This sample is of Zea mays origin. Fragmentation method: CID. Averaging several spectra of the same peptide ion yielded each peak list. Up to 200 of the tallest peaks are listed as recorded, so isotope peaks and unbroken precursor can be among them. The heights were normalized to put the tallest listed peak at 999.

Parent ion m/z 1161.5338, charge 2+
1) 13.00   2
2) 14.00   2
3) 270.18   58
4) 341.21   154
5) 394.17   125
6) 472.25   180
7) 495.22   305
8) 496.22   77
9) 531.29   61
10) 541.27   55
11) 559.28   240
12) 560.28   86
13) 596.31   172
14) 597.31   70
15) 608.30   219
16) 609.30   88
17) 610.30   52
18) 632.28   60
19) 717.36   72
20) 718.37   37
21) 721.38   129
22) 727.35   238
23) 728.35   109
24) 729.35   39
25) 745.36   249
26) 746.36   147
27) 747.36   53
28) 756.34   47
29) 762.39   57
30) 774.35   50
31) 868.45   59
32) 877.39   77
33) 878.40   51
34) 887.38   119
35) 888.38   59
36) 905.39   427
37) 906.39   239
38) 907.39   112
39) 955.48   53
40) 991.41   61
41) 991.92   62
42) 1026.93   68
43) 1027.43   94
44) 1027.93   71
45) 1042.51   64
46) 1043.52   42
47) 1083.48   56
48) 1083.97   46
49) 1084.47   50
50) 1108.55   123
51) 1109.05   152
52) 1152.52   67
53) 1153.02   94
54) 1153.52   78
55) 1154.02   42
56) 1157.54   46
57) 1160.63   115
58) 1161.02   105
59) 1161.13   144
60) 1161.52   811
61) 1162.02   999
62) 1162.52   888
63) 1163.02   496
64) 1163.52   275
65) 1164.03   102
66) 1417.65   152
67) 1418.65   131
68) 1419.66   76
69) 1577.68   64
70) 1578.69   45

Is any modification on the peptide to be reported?
Yes, modified as follows: carbamidomethylation on C8 and carbamidomethylation on C18.

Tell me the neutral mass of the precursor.
(m/z − 1.00728) × 2 = 2321.053 Da.

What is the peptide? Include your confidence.
1. GVIAMSWC[+57.0215]PYDSSFLLTC[+57.0215]SK [confident]

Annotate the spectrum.
b3 270.18; b4 341.21; y3 394.17; b5 472.25; y4 495.22; y4 iso1 496.22; a6 531.29; b6-H2O 541.27; b6 559.28; b6 iso1 560.28; y5 608.30; y5 iso1 609.30; y5 iso2 610.30; a7 717.36; a7 iso1 718.37; y6 721.38; b7-H2O 727.35; b7-H2O iso1 728.35; b7-H2O iso2 729.35; b7 745.36; b7 iso1 746.36; b7 iso2 747.36; y7 868.45; a8 877.39; a8 iso1 878.40; b8-H2O 887.38; b8-H2O iso1 888.38; b8 905.39; b8 iso1 906.39; b8 iso2 907.39; y8 955.48; y16(2+) 991.41; y16(2+) iso1 991.92; y17(2+) 1026.93; y17(2+) iso1 1027.43; y17(2+) iso2 1027.93; y9 1042.51; y9 iso1 1043.52; y18(2+) 1083.48; y18(2+) iso1 1083.97; y18(2+) iso2 1084.47; precursor-H2O(2+) 1152.52; precursor-H2O(2+) iso1 1153.02; precursor-H2O(2+) iso2 1153.52; precursor-H2O(2+) iso3 1154.02; y10 1157.54; precursor(2+) 1161.52; precursor(2+) iso1 1162.02; precursor(2+) iso2 1162.52; precursor(2+) iso3 1163.02; y12 1417.65; y12 iso1 1418.65; y12 iso2 1419.66; y13 1577.68; y13 iso1 1578.69

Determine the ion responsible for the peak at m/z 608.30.
The peak at m/z 608.30 is y5: the last 5 residues (LTCSK), charge 1+.